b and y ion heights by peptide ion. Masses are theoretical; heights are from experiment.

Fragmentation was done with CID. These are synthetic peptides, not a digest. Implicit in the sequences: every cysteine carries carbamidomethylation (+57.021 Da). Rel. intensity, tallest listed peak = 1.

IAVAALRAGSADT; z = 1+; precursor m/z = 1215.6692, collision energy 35
355.2340;0.001 b4
426.2711;0.013 b5
450.1831;0.001 y5
521.2202;0.002 y6
539.3552;0.009 b6
677.3213;0.008 y7
695.4563;0.039 b7
766.4934;0.010 b8
790.4053;0.005 y8
823.5148;0.007 b9
861.4424;0.011 y9
910.5469;0.009 b10
932.4796;0.006 y10
981.5840;0.031 b11
1031.5480;0.010 y11
1096.6110;1.000 b12
1102.5851;0.002 y12

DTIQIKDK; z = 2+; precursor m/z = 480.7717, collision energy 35
147.1128;0.048 y1
217.0819;0.114 b2
252.1630;0.006 y4^2+
262.1397;0.008 y2
316.1923;0.006 y5^2+
330.1660;0.018 b3
350.2054;0.083 b6^2+
372.7343;0.020 y6^2+
390.2347;0.026 y3
407.7189;1.000 b7^2+
423.2582;0.019 y7^2+
458.2245;0.089 b4
503.3188;0.013 y4
571.3086;0.017 b5
631.3774;0.063 y5
699.4036;0.052 b6
744.4614;0.027 y6
814.4305;0.104 b7
845.5091;0.003 y7

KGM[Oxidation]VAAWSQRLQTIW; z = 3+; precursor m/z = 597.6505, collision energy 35
186.1237;0.001 b2
205.0972;0.078 y1
252.1360;0.001 b5^2+
287.6545;0.001 b6^2+
318.1812;0.009 y2
333.1591;0.001 b3
380.6942;0.001 b7^2+
408.7400;0.001 y6^2+
419.2289;0.020 y3
424.2102;0.001 b8^2+
432.2275;0.001 b4
472.7693;0.001 y7^2+
488.2395;0.001 b9^2+
503.2646;0.001 b5
547.2875;0.008 y4
566.2900;0.023 b10^2+
574.3018;0.004 b6
609.3250;0.001 y9^2+
622.8320;0.032 b11^2+
660.3715;0.006 y5
680.3621;0.001 y11^2+
686.8613;0.122 b12^2+
729.8962;0.007 y12^2+
737.3852;0.074 b13^2+
760.3810;0.003 b7
793.9272;1.000 b14^2+
803.4139;0.001 y13^2+
816.4727;0.002 y6
831.9247;0.002 y14^2+
847.4131;0.001 b8
944.5312;0.001 y7
975.4717;0.001 b9
1031.5632;0.001 y8
1244.6569;0.001 b11
1288.6797;0.001 y10

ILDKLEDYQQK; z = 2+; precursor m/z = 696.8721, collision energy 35
227.1754;0.045 b2
275.1714;0.042 y2
292.1943;0.018 b5^2+
341.1638;0.006 y5^2+
342.2024;0.071 b3
403.2299;0.028 y3
414.2291;0.001 b7^2+
462.2271;0.003 y7^2+
470.2973;0.131 b4
495.7608;0.005 b8^2+
526.2745;0.168 y8^2+
559.7900;0.015 b9^2+
566.2933;1.000 y4
583.3813;0.658 b5
583.7880;0.658 y9^2+
623.8193;0.020 b10^2+
640.3301;0.165 y10^2+
681.3203;0.294 y5
712.4240;0.147 b6
810.3629;0.616 y6
827.4509;0.906 b7
923.4469;0.645 y7
990.5142;0.083 b8
1051.5419;0.114 y8
1118.5729;0.097 b9
1166.5688;0.221 y9
1246.6313;0.084 b10
1279.6528;0.006 y10

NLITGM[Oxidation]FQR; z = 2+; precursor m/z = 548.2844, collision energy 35
175.1190;0.023 y1
228.1343;0.187 b2
303.1775;0.024 y2
327.6550;0.002 y5^2+
341.2183;0.524 b3
378.1789;0.008 y6^2+
434.7209;0.184 y7^2+
442.2660;0.132 b4
450.2459;0.037 y3
491.2629;0.035 y8^2+
499.2875;0.009 b5
597.2814;0.023 y4
646.3229;0.018 b6
654.3028;0.261 y5
755.3505;1.000 y6
793.3913;0.014 b7
868.4346;0.522 y7
921.4499;0.049 b8
981.5186;0.001 y8

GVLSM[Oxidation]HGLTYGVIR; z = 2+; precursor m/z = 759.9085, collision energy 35
270.1812;0.017 b3
288.2030;0.062 y2
349.6682;0.010 b7^2+
357.2133;0.040 b4
387.2714;0.114 y3
406.2102;0.022 b8^2+
411.2476;0.017 y7^2+
439.7584;0.020 y8^2+
444.2929;0.191 y4
504.2487;0.038 b5
508.2878;0.207 y9^2+
538.2657;0.014 b10^2+
566.7764;0.067 b11^2+
581.8055;0.148 y10^2+
607.3562;0.268 y5
616.3106;0.092 b12^2+
625.3215;0.446 y11^2+
641.3076;0.316 b6
672.8527;0.134 b13^2+
681.8635;0.742 y12^2+
698.3290;0.133 b7
708.4039;0.519 y6
731.3978;0.118 y13^2+
811.4131;0.203 b8
821.4880;0.209 y7
878.5094;1.000 y8
912.4608;0.099 b9
1015.5684;0.813 y9
1075.5240;0.146 b10
1132.5455;0.093 b11
1162.6038;0.128 y10
1231.6140;0.149 b12
1249.6357;0.144 y11
1344.6980;0.178 b13
1362.7198;0.028 y12